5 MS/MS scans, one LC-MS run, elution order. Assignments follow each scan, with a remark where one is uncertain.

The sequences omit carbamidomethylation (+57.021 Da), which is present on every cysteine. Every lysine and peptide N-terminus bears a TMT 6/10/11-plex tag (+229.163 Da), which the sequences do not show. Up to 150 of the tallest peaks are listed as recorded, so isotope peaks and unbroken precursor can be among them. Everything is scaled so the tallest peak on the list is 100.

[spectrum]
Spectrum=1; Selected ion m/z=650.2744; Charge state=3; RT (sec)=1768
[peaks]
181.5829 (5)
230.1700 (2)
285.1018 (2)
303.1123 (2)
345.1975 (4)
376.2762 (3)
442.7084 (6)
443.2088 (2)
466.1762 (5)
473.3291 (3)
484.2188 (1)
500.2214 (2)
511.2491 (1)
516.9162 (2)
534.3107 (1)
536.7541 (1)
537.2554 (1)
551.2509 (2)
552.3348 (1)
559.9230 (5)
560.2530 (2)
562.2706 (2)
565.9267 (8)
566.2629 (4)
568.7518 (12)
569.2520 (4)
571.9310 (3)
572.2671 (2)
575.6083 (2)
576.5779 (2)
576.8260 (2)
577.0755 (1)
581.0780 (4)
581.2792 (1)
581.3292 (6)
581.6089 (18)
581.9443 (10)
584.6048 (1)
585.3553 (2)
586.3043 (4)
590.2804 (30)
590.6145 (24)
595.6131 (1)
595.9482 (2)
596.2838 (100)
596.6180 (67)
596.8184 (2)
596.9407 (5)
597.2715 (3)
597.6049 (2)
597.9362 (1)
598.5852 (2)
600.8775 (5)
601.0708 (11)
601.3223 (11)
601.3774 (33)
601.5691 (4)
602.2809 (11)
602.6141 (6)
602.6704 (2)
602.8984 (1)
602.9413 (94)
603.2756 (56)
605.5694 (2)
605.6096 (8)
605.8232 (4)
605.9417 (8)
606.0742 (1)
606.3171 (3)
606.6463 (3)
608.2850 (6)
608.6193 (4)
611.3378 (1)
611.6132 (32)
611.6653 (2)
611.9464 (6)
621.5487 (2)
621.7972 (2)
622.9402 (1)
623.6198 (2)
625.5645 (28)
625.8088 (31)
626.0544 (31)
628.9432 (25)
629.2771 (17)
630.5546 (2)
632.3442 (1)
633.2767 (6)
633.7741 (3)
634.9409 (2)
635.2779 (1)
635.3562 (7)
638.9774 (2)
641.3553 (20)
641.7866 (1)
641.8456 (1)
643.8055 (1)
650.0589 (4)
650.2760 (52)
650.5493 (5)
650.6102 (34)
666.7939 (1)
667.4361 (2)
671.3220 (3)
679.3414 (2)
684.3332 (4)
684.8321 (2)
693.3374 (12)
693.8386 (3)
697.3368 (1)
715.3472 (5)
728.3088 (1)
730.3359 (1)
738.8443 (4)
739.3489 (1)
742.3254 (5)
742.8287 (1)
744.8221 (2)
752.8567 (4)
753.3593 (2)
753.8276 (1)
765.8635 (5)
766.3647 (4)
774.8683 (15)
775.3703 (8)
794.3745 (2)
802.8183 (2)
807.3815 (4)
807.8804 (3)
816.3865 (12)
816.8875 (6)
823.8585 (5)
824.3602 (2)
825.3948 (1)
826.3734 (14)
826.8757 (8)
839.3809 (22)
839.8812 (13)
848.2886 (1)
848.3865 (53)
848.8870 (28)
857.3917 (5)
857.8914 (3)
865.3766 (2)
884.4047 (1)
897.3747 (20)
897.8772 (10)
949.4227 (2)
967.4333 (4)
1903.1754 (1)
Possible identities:
1. DATS[Phospho]EHDRYVYM[Oxidation]H (confidence 0.85)
2. DAT[Phospho]SEHDRYVYM[Oxidation]H (confidence 0.15)
Positional isomers that this scan does not fully resolve.
Monoisotopic mass: 1947.8025 Da
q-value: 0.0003
Peaks accounted for (first sequence): 303.1123 is y2+, 466.1762 is y3+, 728.3088 is y5+, 884.4047 is y6+, 442.7084 is y6++, 500.2214 is y7++, 568.7518 is y8++, 633.2767 is y9++, 802.8183 is y12++, 345.1975 is b1+, 742.3254 is b10++, 823.8585 is b11++, 897.3747 is b12++, 285.1018 is y2-H2O+, 536.7541 is y8-CH4SO++, 753.8276 is y12-H3PO4++, 586.3043 is b4-H3PO4+, 715.3472 is b5-H3PO4+, 967.4333 is b7-H3PO4+, 484.2188 is b7-H3PO4++, 562.2706 is b8-H3PO4++, 643.8055 is b9-H3PO4++, 693.3374 is b10-H3PO4++, 774.8683 is b11-H3PO4++, 848.3865 is b12-H3PO4++, 628.9432 is p-CH4SO+++, 650.2760 is p+++, 230.1700 is whole tag, 443.2088 is y6++ iso1, 537.2554 is y8-CH4SO++ iso1, 569.2520 is y8++ iso1, 629.2771 is p-CH4SO+++ iso1, 633.7741 is y9++ iso1, 650.6102 is p+++ iso1, 693.8386 is b10-H3PO4++ iso1, 742.8287 is b10++ iso1, 775.3703 is b11-H3PO4++ iso1, 824.3602 is b11++ iso1, 848.8870 is b12-H3PO4++ iso1, 897.8772 is b12++ iso1

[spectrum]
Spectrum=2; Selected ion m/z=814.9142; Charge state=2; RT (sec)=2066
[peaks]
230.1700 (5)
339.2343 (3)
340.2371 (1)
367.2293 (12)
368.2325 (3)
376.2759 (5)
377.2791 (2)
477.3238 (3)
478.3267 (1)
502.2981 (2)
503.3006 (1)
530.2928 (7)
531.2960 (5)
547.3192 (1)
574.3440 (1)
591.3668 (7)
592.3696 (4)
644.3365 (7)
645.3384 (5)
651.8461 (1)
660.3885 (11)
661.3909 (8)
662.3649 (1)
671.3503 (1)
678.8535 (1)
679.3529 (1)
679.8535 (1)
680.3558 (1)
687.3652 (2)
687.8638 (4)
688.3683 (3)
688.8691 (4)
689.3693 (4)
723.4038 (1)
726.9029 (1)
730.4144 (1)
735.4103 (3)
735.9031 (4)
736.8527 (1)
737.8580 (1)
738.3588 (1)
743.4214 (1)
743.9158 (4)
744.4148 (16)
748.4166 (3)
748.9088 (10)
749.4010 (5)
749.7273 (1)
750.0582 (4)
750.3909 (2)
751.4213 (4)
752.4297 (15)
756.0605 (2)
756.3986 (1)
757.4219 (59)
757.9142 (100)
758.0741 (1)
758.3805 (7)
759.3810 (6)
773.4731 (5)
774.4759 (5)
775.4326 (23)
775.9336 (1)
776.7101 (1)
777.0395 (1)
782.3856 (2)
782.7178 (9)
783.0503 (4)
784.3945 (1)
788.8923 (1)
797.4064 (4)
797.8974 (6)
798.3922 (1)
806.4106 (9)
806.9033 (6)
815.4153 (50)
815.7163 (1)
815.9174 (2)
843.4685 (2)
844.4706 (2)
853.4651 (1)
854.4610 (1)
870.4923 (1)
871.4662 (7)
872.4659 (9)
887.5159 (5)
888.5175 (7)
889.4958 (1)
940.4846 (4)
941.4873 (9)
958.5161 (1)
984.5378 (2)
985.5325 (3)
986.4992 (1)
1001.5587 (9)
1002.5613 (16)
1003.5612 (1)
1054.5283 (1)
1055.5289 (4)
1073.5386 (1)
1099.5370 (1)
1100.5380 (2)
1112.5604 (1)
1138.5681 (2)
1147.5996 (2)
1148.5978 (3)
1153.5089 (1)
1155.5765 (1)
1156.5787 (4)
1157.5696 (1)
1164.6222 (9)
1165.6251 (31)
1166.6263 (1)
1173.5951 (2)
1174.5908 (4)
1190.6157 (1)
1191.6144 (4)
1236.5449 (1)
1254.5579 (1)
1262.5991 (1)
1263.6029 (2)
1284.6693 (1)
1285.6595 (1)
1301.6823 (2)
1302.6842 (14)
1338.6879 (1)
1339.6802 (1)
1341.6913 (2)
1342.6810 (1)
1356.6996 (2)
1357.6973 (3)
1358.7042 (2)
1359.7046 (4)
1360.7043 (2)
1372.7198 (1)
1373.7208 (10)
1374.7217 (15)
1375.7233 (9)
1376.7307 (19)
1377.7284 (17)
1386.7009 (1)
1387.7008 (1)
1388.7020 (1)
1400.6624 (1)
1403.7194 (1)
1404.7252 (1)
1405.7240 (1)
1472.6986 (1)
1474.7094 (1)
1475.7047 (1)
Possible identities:
1. HYNNIS[Phospho]NTK (confidence 0.99)
Monoisotopic mass: 1627.8125 Da
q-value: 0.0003
Peaks accounted for: 376.2759 is y1+, 477.3238 is y2+, 591.3668 is y3+, 1099.5370 is y7+, 1262.5991 is y8+, 367.2293 is b1+, 530.2928 is b2+, 644.3365 is b3+, 758.3805 is b4+, 871.4662 is b5+, 574.3440 is y3-NH3+, 660.3885 is y4-H3PO4+, 773.4731 is y5-H3PO4+, 887.5159 is y6-H3PO4+, 1001.5587 is y7-H3PO4+, 1164.6222 is y8-H3PO4+, 940.4846 is b6-H3PO4+, 1054.5283 is b7-H3PO4+, 1155.5765 is b8-H3PO4+, 339.2343 is a1+, 502.2981 is a2+, 843.4685 is a5+, 230.1700 is whole tag, 340.2371 is a1+ iso1, 368.2325 is b1+ iso1, 377.2791 is y1+ iso1, 478.3267 is y2+ iso1, 503.3006 is a2+ iso1, 531.2960 is b2+ iso1, 592.3696 is y3+ iso1, 645.3384 is b3+ iso1, 661.3909 is y4-H3PO4+ iso1, 759.3810 is b4+ iso1, 774.4759 is y5-H3PO4+ iso1

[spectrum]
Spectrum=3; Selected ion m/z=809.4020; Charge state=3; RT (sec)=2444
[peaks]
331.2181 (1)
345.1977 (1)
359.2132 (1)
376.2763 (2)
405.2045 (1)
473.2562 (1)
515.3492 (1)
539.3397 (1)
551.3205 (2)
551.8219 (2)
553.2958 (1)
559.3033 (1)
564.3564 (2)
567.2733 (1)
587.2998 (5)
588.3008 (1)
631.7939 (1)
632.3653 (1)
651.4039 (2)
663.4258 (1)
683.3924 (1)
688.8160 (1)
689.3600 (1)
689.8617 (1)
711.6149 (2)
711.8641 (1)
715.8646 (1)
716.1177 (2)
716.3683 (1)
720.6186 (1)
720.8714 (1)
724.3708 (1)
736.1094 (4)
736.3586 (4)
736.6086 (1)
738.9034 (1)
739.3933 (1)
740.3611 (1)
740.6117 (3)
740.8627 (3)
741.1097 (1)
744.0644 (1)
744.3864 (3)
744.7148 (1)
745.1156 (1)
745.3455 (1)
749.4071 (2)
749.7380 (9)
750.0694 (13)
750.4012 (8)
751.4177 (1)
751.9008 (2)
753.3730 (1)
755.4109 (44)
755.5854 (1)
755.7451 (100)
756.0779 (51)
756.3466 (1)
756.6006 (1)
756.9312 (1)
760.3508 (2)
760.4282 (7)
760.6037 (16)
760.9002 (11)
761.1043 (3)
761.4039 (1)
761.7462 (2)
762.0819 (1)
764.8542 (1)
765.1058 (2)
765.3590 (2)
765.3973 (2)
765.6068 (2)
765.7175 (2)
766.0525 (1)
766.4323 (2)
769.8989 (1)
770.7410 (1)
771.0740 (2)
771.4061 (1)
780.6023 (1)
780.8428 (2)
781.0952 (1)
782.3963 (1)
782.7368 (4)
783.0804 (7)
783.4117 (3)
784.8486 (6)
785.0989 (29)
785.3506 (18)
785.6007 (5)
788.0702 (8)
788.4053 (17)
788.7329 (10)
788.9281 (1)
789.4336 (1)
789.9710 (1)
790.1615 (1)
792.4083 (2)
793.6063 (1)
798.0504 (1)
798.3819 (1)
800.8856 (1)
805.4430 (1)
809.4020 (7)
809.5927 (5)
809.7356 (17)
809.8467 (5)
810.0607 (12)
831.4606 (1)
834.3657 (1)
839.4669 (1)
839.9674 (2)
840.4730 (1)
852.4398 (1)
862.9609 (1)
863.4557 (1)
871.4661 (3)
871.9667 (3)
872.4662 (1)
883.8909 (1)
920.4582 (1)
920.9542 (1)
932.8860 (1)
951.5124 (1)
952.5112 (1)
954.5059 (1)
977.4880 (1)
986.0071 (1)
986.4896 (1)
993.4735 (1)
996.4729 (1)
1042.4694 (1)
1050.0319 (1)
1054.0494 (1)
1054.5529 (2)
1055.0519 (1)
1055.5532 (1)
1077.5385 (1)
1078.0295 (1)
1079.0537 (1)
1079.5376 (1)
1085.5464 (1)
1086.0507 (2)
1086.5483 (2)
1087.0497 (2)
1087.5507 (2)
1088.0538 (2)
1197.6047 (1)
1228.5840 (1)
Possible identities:
1. ENNPS[Phospho]VVM[Oxidation]ENNNNIRK (confidence 0.90)
Monoisotopic mass: 2425.1827 Da
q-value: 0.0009
Peaks accounted for: 376.2763 is y1+, 551.3205 is y7++, 689.3600 is y9++, 738.9034 is y10++, 920.4582 is y13++, 977.4880 is y14++, 359.2132 is b1+, 473.2562 is b2+, 587.2998 is b3+, 515.3492 is y2-NH3+, 871.4661 is y13-H3PO4++, 753.3730 is b5-H3PO4+, 852.4398 is b6-H3PO4+, 951.5124 is b7-H3PO4+, 331.2181 is a1+, 559.3033 is a3+, 788.0702 is p-CH4SO+++, 809.4020 is p+++, 551.8219 is y7++ iso1, 588.3008 is b3+ iso1, 689.8617 is y9++ iso1, 788.4053 is p-CH4SO+++ iso1, 788.7329 is p-CH4SO+++ iso2, 809.7356 is p+++ iso1, 871.9667 is y13-H3PO4++ iso1, 872.4662 is y13-H3PO4++ iso2, 920.9542 is y13++ iso1, 952.5112 is b7-H3PO4+ iso1

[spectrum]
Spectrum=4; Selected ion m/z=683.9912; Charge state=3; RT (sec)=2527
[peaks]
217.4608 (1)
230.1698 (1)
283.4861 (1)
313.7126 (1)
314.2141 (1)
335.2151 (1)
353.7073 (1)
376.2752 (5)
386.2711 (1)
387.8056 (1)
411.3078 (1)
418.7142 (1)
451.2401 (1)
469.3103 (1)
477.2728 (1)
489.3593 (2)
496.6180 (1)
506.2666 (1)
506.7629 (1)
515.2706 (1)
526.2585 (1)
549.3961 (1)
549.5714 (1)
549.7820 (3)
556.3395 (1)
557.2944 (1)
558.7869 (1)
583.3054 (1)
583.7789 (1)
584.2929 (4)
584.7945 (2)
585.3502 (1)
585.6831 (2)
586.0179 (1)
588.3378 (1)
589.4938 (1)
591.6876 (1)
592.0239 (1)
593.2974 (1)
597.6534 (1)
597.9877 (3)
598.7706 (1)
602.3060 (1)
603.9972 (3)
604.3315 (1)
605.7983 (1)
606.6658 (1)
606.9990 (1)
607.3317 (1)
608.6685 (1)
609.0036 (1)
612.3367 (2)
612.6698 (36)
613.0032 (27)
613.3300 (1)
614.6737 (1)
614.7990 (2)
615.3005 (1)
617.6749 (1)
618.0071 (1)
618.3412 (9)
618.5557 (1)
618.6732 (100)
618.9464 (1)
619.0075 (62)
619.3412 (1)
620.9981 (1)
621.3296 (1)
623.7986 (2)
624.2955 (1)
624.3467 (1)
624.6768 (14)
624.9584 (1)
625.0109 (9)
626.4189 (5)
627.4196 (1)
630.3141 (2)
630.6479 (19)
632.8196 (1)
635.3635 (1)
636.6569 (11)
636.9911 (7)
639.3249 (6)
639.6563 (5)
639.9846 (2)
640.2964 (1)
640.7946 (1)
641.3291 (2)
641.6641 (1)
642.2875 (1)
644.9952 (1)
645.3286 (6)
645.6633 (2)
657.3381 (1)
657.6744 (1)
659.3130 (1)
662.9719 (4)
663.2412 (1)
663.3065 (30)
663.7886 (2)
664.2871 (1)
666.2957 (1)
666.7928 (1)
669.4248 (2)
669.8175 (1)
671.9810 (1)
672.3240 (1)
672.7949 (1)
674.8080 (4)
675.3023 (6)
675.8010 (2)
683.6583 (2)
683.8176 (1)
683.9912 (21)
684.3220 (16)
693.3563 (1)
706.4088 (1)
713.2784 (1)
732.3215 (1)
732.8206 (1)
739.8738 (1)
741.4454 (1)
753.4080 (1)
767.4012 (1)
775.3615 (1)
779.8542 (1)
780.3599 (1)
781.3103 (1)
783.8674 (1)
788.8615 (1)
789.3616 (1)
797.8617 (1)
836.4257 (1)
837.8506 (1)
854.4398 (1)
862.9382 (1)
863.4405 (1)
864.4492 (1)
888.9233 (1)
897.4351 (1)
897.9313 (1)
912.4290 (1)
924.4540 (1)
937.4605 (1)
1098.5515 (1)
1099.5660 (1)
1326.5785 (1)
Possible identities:
1. RT[Phospho]SISS[Phospho]QCDHIK (confidence 0.50)
2. RTS[Phospho]ISS[Phospho]QCDHIK (confidence 0.20)
3. RT[Phospho]SIS[Phospho]SQCDHIK (confidence 0.10)
Positional isomers that this scan does not fully resolve.
Peaks accounted for (first sequence): 376.2752 is y1+, 489.3593 is y2+, 626.4189 is y3+, 313.7126 is y3++, 741.4454 is y4+, 451.2401 is y5++, 515.2706 is y6++, 598.7706 is y7++, 642.2875 is y8++, 386.2711 is b1+, 767.4012 is b4+, 854.4398 is b5+, 781.3103 is b10++, 837.8506 is b11++, 506.2666 is y6-H2O++, 506.7629 is y6-NH3++, 1098.5515 is y7-H3PO4+, 549.7820 is y7-H3PO4++, 593.2974 is y8-H3PO4++, 693.3563 is y10-H3PO4++, 783.8674 is y11-H3PO4++, 469.3103 is b2-H3PO4+, 556.3395 is b3-H3PO4+, 669.4248 is b4-H3PO4+, 335.2151 is b4-H3PO4++, 836.4257 is b5-H2O+, 418.7142 is b5-H2O++, 526.2585 is b7-H3PO4++, 1326.5785 is b9-H3PO4+, 663.7886 is b9-H3PO4++, 732.3215 is b10-H3PO4++, 788.8615 is b11-H3PO4++, 683.9912 is p+++, 230.1698 is whole tag, 314.2141 is y3++ iso1, 627.4196 is y3+ iso1, 664.2871 is b9-H3PO4++ iso1, 684.3220 is p+++ iso1, 732.8206 is b10-H3PO4++ iso1, 789.3616 is b11-H3PO4++ iso1

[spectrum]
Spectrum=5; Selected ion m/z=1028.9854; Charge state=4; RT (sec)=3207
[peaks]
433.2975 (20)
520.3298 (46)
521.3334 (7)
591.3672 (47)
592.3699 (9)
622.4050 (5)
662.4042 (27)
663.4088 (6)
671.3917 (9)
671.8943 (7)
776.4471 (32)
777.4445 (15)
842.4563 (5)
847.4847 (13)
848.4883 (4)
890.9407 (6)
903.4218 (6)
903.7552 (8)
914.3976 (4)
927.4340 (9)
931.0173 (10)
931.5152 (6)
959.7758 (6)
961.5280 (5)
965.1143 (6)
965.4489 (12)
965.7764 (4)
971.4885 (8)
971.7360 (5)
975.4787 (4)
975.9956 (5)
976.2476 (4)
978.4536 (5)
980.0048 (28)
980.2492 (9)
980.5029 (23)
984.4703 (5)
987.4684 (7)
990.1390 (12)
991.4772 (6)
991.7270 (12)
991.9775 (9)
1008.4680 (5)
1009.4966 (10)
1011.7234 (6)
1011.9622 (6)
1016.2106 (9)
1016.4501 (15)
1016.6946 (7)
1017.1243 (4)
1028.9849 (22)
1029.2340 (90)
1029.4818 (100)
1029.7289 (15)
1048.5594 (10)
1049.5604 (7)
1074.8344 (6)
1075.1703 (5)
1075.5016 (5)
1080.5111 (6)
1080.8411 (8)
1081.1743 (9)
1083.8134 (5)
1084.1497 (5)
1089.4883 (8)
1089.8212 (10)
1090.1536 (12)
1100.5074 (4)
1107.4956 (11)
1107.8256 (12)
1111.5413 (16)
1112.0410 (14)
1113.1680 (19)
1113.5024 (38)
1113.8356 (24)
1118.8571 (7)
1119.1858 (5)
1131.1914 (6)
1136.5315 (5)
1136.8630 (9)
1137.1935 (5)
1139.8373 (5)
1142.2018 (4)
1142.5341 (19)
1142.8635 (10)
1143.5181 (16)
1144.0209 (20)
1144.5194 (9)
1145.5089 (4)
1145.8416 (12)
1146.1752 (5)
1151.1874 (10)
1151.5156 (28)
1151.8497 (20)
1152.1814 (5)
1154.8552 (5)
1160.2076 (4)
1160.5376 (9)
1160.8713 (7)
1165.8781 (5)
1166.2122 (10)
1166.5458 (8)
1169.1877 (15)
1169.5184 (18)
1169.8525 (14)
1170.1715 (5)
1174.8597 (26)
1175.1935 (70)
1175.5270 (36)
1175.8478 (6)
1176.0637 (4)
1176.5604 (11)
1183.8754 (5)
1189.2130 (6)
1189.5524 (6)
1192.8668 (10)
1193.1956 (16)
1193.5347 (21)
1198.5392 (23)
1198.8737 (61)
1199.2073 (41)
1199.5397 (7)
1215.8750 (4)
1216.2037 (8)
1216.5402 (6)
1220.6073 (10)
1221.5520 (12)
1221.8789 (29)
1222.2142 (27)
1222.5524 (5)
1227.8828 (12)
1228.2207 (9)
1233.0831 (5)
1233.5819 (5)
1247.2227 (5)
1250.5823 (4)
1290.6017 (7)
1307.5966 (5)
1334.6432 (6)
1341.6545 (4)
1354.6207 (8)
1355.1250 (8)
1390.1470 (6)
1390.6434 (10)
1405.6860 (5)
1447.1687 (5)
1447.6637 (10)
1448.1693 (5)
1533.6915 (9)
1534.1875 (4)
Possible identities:
1. KKT[Phospho]TDET[Phospho]ENNNVENNEANGDSNANAASGK (confidence 0.55)
2. KKTT[Phospho]DET[Phospho]ENNNVENNEANGDSNANAASGK (confidence 0.40)
Positional isomers that this scan does not fully resolve.
Peaks accounted for (first sequence): 433.2975 is y2+, 520.3298 is y3+, 591.3672 is y4+, 662.4042 is y5+, 776.4471 is y6+, 847.4847 is y7+, 961.5280 is y8+, 1048.5594 is y9+, 1220.6073 is y11+, 1334.6432 is y12+, 1405.6860 is y13+, 671.3917 is b5++, 890.9407 is b8++, 1111.5413 is b12++, 1176.0637 is b13++, 1233.0831 is b14++, 1354.6207 is b16++, 903.4218 is b16+++, 1390.1470 is b17++, 1447.1687 is b18++, 965.1143 is b18+++, 1089.4883 is b22+++, 1113.1680 is b23+++, 1151.1874 is b24+++, 1174.8597 is b25+++, 1198.5392 is b26+++, 622.4050 is b5-H3PO4++, 1028.9849 is p++++, 521.3334 is y3+ iso1, 592.3699 is y4+ iso1, 663.4088 is y5+ iso1, 671.8943 is b5++ iso1, 777.4445 is y6+ iso1, 848.4883 is y7+ iso1, 903.7552 is b16+++ iso1, 965.4489 is b18+++ iso1, 965.7764 is b18+++ iso2, 1029.2340 is p++++ iso1, 1029.4818 is p++++ iso2, 1029.7289 is p++++ iso3, 1049.5604 is y9+ iso1, 1089.8212 is b22+++ iso1, 1090.1536 is b22+++ iso2, 1112.0410 is b12++ iso1, 1113.5024 is b23+++ iso1, 1113.8356 is b23+++ iso2, 1151.5156 is b24+++ iso1, 1151.8497 is b24+++ iso2, 1152.1814 is b24+++ iso3, 1175.1935 is b25+++ iso1, 1175.5270 is b25+++ iso2, 1176.5604 is b13++ iso1, 1198.8737 is b26+++ iso1, 1199.2073 is b26+++ iso2, 1199.5397 is b26+++ iso3, 1233.5819 is b14++ iso1, 1355.1250 is b16++ iso1, 1390.6434 is b17++ iso1, 1447.6637 is b18++ iso1, 1448.1693 is b18++ iso2

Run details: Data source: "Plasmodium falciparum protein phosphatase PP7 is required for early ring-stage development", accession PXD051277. The biological source of the sample is Plasmodium falciparum 3D7. The sample: strain: 3D7 DiCre PP7-HA:loxP; material: schizonts (saponin-lysed parasite pellet); medium: RPMI 1640 with Albumax II in human erythrocytes; extract: SMOAC phosphopeptide enrichment, basic reversed-phase fractionation; tmt channels: vehicle (DMSO) vs rapamycin-induced PP7 disruption, 5 each; fraction: fraction 4. Proteins were proteolysed with trypsin. MS instrument: Orbitrap Eclipse | fragmentation: CID.